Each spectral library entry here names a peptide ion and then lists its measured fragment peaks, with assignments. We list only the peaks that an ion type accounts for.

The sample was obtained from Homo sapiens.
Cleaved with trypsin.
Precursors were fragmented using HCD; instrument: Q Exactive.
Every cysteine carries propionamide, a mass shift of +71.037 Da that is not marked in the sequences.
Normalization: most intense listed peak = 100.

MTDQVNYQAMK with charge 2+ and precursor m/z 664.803
#1 (101.071 : 40) = Imm-Q
#2 (104.053 : 90) = Imm-M
#3 (129.102 : 94) = y1-H2O
#4 (130.086 : 62) = y1-NH3
#5 (136.076 : 100) = Imm-Y
#6 (147.113 : 95) = y1
#7 (205.100 : 67) = a2
#8 (233.095 : 48) = b2
#9 (278.152 : 20) = y2
#10 (330.112 : 13) = b3-H2O
#11 (345.138 : 17) = int(TDQ)
#12 (349.192 : 34) = y3
#13 (406.171 : 15) = int(NYQ)
#14 (460.230 : 13) = y4-NH3
#15 (477.251 : 13) = y4
#16 (640.313 : 26) = y5
#17 (754.356 : 63) = y6
#18 (853.422 : 47) = y7
#19 (964.454 : 15) = y8-NH3
#20 (981.476 : 17) = y8
#21 (1096.506 : 33) = y9
#22 (1197.560 : 17) = y10
Certainty: near certain

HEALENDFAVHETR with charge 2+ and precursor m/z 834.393
#1 (175.119 : 10) = y1
#2 (201.087 : 5) = int(EA)
#3 (239.114 : 40) = a2
#4 (243.133 : 2) = int(LE)
#5 (249.098 : 22) = b2-H2O
#6 (267.109 : 100) = b2
#7 (276.167 : 27) = y2
#8 (320.135 : 33) = b3-H2O
#9 (338.146 : 35) = b3
#10 (405.210 : 9) = y3
#11 (423.234 : 6) = a4
#12 (451.231 : 20) = b4
#13 (525.242 : 3) = y4-NH3
#14 (542.270 : 27) = y4
#15 (552.276 : 3) = a5
#16 (562.261 : 2) = b5-H2O
#17 (580.274 : 12) = b5
#18 (641.338 : 12) = y5
#19 (694.317 : 2) = b6
#20 (712.373 : 14) = y6
#21 (765.864 : 5) = y13(2+)
#22 (809.348 : 12) = b7
#23 (825.388 : 9) = prec-H2O(2+)
#24 (825.891 : 11) = prec-H2O(2+)+i
#25 (859.442 : 34) = y7
#26 (956.412 : 2) = b8
#27 (974.475 : 11) = y8
#28 (1027.449 : 6) = b9
#29 (1088.514 : 27) = y9
#30 (1126.524 : 8) = b10
#31 (1199.546 : 5) = y10-H2O
#32 (1217.556 : 31) = y10
#33 (1330.641 : 24) = y11
#34 (1401.679 : 71) = y12
#35 (1512.723 : 2) = y13-H2O
#36 (1530.721 : 24) = y13
Certainty: near certain